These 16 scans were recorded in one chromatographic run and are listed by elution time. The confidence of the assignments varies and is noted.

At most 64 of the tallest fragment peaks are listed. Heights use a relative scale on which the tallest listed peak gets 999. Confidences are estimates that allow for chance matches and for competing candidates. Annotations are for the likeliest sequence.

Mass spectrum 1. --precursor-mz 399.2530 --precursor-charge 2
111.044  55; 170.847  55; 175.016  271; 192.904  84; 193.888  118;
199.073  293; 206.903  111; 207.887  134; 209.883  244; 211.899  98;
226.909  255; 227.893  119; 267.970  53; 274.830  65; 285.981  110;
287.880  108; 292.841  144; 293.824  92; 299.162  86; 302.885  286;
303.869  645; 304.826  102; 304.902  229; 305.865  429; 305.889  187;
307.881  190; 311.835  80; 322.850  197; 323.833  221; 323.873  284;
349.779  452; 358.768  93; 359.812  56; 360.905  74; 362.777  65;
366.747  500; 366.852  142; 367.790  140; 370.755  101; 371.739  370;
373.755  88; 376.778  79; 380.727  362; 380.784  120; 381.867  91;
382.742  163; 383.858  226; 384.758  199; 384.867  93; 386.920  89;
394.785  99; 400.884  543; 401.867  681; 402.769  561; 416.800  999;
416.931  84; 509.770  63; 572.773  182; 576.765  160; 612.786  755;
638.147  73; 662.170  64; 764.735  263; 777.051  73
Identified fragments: no assignments
Proposed sequence: no reliable match
Precursor neutral mass: 796.491 Da

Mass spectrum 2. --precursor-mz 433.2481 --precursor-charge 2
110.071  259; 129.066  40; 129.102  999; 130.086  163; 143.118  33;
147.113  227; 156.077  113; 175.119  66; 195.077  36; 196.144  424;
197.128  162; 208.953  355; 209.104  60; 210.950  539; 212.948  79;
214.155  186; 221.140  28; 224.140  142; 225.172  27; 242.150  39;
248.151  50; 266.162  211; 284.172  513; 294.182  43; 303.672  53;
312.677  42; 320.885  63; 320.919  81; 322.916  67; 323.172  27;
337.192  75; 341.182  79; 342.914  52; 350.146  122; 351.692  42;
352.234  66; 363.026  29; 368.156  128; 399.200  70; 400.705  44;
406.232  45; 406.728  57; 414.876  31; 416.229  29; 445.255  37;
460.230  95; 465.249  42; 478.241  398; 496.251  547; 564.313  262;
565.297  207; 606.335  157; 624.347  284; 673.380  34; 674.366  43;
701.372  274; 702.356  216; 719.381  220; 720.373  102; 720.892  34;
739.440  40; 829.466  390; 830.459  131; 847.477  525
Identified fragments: y1-18 129.102 | y4 496.251 | y2 284.172 | y4-18 478.241 | y5 624.347 | b6-18 701.372 | b5-18 564.313 | immonium H 110.071 | y1 147.113 | b6 719.381 | b6-17 702.356 | y2-18 266.162 | b5-17 565.297 | a2 214.155 | y1-17 130.086 | y5-18 606.335 | b2-18 224.140 | internal-PDH 350.146 | internal-KPD 341.182 | y3 399.200 | b3-18 352.234 | y5-18(2+) 303.672 | y5(2+) 312.677 | b2 242.150
Proposed sequence: QIKPDHK - 0.85
Mods: none
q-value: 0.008
Precursor neutral mass: 864.482 Da

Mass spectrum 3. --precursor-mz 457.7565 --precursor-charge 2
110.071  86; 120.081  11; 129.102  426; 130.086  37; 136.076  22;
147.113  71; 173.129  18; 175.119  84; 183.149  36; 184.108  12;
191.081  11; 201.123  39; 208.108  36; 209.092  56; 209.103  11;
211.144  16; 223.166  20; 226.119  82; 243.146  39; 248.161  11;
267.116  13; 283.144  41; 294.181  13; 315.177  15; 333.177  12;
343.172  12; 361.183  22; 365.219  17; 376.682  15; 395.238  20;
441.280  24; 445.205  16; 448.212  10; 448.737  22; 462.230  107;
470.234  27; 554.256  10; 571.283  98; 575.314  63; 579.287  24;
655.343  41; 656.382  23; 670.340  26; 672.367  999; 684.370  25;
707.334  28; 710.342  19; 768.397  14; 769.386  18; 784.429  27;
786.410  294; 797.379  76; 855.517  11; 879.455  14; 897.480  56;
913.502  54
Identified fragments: y6 672.367 | y7 786.410 | y4 462.230 | y1 175.119 | b2-17 226.119 | y5 575.314 | y6-17 655.343 | b2 243.146 | internal-PI-28 183.149 | y3 361.183 | y7-17 769.386 | y4-17 445.205 | internal-PI 211.144 | y7-18 768.397 | y3-18 343.172
Proposed sequence: KNPITGER - 0.95
Mods: none
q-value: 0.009
Precursor neutral mass: 913.498 Da

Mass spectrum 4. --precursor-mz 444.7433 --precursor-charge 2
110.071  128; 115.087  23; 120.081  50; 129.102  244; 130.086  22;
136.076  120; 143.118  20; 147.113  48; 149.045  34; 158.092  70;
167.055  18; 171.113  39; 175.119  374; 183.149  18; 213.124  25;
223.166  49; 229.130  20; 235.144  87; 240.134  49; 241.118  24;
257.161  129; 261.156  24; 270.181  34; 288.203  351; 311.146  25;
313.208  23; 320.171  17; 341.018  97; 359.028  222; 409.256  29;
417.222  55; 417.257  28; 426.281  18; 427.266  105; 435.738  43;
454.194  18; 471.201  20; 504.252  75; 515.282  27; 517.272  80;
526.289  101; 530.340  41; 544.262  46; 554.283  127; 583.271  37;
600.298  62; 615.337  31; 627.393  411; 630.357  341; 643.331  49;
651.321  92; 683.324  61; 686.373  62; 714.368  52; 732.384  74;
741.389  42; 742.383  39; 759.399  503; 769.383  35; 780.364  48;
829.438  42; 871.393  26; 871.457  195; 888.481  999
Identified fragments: precursor 888.481 | y1 175.119 | y7 732.384 | y1-17 158.092 | a7 686.373 | b7 714.368 | b6 643.331 | b5 544.262 | precursor-18(2+) 435.738 | a6 615.337 | y2-17 229.130
Proposed sequence: RGSGWVAR - 0.65
Precursor neutral mass: 887.472 Da

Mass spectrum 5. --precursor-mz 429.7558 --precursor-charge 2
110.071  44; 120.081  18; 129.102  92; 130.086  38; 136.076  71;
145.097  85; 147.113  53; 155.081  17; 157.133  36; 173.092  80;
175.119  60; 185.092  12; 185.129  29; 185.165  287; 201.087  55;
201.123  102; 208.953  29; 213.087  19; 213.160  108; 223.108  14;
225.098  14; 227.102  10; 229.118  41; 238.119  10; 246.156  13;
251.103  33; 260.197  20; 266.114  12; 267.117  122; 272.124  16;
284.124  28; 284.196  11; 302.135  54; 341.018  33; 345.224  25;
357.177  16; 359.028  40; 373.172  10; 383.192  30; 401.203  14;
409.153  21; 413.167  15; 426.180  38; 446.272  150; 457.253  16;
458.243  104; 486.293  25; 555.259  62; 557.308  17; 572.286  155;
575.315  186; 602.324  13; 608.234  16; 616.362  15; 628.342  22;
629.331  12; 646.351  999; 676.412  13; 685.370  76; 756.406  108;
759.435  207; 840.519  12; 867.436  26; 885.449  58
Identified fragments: y6 646.351 | a2 185.165 | y7 759.435 | y5 575.315 | y4 446.272 | b2 213.160 | internal-TV 201.123 | internal-AE-28 173.092 | y1 175.119 | internal-AE 201.087 | internal-AET 302.135 | internal-LA-28 157.133 | internal-LA 185.129 | internal-AET-18 284.124 | y3 345.224 | y6-18 628.342 | y5-18 557.308 | internal-AETV 401.203 | y2 246.156 | y6-17 629.331 | b3 284.196
Proposed sequence: VLAETVAR - 0.99
Mods: none
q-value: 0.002
Precursor neutral mass: 857.497 Da

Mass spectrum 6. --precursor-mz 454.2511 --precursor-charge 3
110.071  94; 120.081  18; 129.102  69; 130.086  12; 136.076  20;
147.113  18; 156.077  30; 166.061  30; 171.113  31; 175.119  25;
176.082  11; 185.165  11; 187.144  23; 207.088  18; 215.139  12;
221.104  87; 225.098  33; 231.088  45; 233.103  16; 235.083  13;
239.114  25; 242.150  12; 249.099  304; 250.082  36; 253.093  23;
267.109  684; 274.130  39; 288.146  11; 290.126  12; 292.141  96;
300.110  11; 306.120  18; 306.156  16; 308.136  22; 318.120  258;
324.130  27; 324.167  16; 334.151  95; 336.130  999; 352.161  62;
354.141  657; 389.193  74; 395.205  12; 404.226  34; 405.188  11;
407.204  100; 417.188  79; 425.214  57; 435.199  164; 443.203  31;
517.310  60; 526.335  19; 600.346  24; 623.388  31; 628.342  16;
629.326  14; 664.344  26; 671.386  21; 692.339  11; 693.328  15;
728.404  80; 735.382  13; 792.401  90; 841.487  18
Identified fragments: immonium H 110.071 | y1-18 129.102 | b2 225.098 | y6 623.388 | b4 443.203 | y5 526.335 | y1 147.113 | b2-18 207.088 | immonium F 120.081 | y1-17 130.086
Proposed sequence: HSFAPPTPPGKPK - 0.55
Precursor neutral mass: 1359.731 Da

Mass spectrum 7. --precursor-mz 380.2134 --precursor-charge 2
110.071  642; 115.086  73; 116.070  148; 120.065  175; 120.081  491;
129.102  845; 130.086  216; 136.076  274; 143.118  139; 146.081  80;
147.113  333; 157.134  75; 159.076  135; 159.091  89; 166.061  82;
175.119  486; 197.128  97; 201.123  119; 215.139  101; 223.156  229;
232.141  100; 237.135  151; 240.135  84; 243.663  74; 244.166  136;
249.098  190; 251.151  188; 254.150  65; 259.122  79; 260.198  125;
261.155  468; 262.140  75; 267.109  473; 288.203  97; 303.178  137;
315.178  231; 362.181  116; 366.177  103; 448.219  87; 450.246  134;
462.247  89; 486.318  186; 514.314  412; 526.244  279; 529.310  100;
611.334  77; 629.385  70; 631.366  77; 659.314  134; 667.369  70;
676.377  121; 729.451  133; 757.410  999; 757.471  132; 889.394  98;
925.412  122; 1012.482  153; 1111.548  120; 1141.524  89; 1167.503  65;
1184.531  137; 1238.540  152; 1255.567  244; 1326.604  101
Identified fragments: no assignments
Proposed sequence: none found
Precursor neutral mass: 758.412 Da

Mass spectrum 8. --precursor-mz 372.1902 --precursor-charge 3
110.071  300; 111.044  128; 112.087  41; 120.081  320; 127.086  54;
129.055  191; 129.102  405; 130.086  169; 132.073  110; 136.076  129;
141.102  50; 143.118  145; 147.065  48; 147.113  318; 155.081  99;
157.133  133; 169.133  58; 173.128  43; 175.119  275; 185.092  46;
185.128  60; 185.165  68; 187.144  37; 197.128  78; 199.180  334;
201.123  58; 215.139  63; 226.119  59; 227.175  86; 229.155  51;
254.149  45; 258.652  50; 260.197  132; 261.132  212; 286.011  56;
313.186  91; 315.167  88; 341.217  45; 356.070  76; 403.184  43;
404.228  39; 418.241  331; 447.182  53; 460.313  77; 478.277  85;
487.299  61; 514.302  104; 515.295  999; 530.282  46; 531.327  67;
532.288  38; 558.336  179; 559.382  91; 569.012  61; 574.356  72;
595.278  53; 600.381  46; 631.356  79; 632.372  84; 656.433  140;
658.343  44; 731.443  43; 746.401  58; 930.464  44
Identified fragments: no assignments
Proposed sequence: unidentified
Precursor neutral mass: 1113.549 Da

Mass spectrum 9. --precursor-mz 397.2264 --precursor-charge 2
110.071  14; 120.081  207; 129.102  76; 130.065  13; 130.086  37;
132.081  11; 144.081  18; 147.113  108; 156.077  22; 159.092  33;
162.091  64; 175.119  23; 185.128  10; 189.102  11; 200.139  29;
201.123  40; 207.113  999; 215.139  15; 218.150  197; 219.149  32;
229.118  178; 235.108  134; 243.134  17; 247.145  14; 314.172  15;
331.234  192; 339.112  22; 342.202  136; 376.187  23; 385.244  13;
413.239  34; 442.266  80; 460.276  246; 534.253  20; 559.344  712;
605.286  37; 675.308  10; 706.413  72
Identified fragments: a2 207.113 | y5 559.344 | y4 460.276 | immonium F 120.081 | y2 218.150 | y3 331.234 | internal-VE 229.118 | internal-VEL 342.202 | b2 235.108 | y1 147.113 | y4-18 442.266 | y1-18 129.102 | y6 706.413 | y2-17 201.123 | y1-17 130.086 | internal-VELA 413.239 | internal-FV-28 219.149 | y2-18 200.139 | internal-FVE 376.187 | internal-EL 243.134 | internal-EL-28 215.139 | internal-ELA 314.172 | internal-FV 247.145 | internal-LA 185.128
Proposed sequence: SFVELAK - 0.95
Mods: none
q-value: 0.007
Precursor neutral mass: 792.438 Da

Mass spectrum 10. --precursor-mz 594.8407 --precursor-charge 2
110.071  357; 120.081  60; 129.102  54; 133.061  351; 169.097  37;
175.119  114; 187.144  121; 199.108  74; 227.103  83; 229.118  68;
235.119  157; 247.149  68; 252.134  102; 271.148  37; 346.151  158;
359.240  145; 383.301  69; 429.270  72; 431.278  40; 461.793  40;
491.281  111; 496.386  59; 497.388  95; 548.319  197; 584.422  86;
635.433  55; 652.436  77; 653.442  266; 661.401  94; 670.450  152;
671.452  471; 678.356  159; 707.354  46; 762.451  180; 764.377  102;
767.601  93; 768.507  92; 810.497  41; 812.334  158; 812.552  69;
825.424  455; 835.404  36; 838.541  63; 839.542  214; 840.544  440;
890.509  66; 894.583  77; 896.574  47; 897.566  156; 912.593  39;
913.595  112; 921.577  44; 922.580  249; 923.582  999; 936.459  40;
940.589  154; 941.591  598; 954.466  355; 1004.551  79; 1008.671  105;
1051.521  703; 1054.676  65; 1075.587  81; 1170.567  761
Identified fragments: y4 548.319 | y6 762.451 | y1 175.119 | y5 661.401 | y9 1075.587 | y8 1004.551 | y7 890.509
Proposed sequence: IANQTLPYLR - 0.90
Mods: none
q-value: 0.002
Precursor neutral mass: 1187.667 Da
Likely co-fragmented peptide: HPEFGFDIAR [z=2] - b2 235.119 | y3 359.240 | y6 678.356 | y7 825.424 | y8 954.466 | y9 1051.521

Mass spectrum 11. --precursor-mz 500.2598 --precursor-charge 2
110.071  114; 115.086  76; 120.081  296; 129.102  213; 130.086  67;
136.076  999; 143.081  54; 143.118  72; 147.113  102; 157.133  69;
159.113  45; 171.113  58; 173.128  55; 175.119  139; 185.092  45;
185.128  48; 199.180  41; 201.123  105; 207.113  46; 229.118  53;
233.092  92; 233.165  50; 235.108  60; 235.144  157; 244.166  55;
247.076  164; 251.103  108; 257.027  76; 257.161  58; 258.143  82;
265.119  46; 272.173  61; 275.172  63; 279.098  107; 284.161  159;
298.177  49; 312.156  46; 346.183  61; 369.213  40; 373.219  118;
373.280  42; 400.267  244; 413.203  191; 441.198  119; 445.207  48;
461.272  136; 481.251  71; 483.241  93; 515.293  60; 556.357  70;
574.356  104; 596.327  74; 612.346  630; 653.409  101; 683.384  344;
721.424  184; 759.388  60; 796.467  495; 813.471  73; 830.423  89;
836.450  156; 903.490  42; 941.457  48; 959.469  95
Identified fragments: immonium Y 136.076 | immonium F 120.081 | y1-18 129.102 | y6 721.424 | y7 836.450 | y4 461.272 | a2 251.103 | b2 279.098 | y5 574.356 | y1 147.113 | y2-17 258.143 | y1-17 130.086 | y2 275.172 | y2-18 257.161
Proposed sequence: YDFLSVQK - 0.98
Mods: none
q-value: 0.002
Precursor neutral mass: 998.505 Da

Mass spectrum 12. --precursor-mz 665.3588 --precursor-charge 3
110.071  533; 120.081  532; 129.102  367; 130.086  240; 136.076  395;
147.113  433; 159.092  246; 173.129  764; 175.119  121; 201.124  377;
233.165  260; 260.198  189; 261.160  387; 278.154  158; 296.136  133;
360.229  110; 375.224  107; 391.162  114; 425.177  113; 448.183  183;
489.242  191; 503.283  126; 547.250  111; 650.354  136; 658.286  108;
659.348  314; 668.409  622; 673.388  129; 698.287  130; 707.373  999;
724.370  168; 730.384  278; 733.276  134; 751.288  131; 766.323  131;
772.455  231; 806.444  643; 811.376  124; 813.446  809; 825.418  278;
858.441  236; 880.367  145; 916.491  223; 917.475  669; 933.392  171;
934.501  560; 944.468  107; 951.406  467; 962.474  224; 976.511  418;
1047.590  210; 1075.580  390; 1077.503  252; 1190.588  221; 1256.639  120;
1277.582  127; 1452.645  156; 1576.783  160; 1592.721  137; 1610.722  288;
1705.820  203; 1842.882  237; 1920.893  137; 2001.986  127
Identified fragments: no assignments
Proposed sequence: unknown
Precursor neutral mass: 1993.055 Da

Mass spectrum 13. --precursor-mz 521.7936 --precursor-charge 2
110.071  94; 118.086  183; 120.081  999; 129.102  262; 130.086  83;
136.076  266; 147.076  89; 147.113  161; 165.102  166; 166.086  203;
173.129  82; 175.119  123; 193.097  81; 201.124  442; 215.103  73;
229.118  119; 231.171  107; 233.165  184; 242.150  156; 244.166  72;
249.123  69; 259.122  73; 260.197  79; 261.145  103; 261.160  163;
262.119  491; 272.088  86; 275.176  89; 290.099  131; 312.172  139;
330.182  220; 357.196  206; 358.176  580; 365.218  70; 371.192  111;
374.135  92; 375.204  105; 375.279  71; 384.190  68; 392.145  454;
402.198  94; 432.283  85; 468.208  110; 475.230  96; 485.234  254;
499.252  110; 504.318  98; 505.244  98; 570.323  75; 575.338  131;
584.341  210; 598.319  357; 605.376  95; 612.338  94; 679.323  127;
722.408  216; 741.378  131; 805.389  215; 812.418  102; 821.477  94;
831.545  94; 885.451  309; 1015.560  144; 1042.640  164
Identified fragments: b5 598.319 | b4 485.234 | y1 118.086 | b2 242.150 | b3 371.192 | b4-17 468.208 | y2 231.171 | b7 812.418 | a5 570.323
Proposed sequence: IQENLVDLV - 0.90
Mods: none
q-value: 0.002
Precursor neutral mass: 1041.573 Da

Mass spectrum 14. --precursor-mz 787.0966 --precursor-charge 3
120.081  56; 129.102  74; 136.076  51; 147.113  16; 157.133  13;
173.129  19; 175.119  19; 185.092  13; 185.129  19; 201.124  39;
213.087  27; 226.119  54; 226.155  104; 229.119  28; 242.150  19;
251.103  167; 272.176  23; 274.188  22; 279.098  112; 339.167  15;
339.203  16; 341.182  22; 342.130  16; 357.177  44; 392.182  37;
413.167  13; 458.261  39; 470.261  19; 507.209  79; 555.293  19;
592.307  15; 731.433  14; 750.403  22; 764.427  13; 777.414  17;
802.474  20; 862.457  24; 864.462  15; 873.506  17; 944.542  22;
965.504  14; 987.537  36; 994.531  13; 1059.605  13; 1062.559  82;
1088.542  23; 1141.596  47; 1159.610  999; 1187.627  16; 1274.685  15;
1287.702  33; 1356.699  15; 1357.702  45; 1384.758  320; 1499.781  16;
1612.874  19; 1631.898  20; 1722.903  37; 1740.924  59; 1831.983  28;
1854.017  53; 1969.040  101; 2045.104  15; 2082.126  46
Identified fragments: y1-18 129.102 | immonium F 120.081 | y17 1831.983 | y15 1631.898 | b2 185.129 | y7 777.414 | y1 147.113 | y14-17(2+) 764.427 | a2 157.133
Proposed sequence: LAETLAESLGLLNKEPVDATFK - 0.60
Precursor neutral mass: 2358.268 Da
Likely co-fragmented peptide: DYIDIQIDPKPPTNFLSEVR [z=3] - y1 175.119 | y2 274.188 | b2 279.098 | b3 392.182 | b4 507.209 | y7 864.462 | y8 965.504 | y9 1062.559 | y10 1159.610 | y11 1287.702 | y12 1384.758 | y13 1499.781 | y14 1612.874 | y15 1740.924 | y16 1854.017 | y17 1969.040 | y18 2082.126

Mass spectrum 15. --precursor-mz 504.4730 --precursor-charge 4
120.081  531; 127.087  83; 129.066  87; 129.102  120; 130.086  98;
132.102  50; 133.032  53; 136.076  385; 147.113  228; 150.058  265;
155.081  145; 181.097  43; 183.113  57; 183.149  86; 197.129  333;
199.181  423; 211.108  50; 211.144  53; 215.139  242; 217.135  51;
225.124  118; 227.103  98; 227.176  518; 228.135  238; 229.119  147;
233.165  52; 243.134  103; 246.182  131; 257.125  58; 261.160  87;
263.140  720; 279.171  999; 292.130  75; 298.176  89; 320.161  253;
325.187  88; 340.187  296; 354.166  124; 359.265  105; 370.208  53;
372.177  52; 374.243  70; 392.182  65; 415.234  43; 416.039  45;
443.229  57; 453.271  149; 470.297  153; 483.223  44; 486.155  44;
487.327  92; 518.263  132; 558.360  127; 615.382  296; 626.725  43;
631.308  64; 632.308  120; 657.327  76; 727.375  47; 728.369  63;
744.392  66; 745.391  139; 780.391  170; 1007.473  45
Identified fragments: no assignments
Proposed sequence: no reliable match
Precursor neutral mass: 2013.863 Da

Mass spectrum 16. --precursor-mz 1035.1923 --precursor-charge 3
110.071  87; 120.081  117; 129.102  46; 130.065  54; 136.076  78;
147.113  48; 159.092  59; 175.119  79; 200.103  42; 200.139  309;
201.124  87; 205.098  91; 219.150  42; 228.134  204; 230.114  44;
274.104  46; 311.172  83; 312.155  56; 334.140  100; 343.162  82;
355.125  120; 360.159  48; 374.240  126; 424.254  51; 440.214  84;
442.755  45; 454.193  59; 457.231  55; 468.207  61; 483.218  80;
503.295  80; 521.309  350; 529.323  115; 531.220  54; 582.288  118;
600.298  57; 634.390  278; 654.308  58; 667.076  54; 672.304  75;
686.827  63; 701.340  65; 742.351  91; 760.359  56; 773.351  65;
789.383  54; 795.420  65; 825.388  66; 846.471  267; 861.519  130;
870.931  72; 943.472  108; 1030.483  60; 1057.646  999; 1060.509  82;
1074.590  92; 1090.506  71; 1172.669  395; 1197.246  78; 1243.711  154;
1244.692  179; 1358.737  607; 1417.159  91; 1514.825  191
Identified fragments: y10 1057.646 | y13 1358.737 | y11 1172.669 | y5 521.309 | a2 200.139 | y6 634.390 | b2 228.134 | y15 1514.825 | y12 1243.711 | y8 861.519 | y4 374.240 | b6-18 582.288 | immonium F 120.081 | y10(2+) 529.323 | b9 943.472 | internal-FG 205.098 | internal-TV 201.124 | internal-PVN 311.172 | b3 343.162 | b5-18 483.218 | b10 1090.506 | b7 701.340 | b6 600.298 | internal-DPV 312.155 | internal-PVNI 424.254 | y1 147.113 | y1-18 129.102 | internal-DGT 274.104 | internal-QT 230.114 | internal-AQ 200.103
Proposed sequence: NIDGTVTELM[Oxidation]AQTAQGVDADPVNIIFGGLK - 0.99
Mods: oxidation on M10
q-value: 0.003
Precursor neutral mass: 3102.555 Da

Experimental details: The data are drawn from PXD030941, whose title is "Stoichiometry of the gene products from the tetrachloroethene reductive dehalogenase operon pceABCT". Cell-free extracts and soluble and membrane fractions from cultures grown on H2 with tetrachloroethene were analysed by discovery shotgun proteomics. These runs guided peptide selection for a targeted, heavy-peptide quantification. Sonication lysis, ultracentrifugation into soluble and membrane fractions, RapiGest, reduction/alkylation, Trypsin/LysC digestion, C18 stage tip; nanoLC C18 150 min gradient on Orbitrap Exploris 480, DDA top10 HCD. Digest: trypsin. Measured on Orbitrap Exploris 480.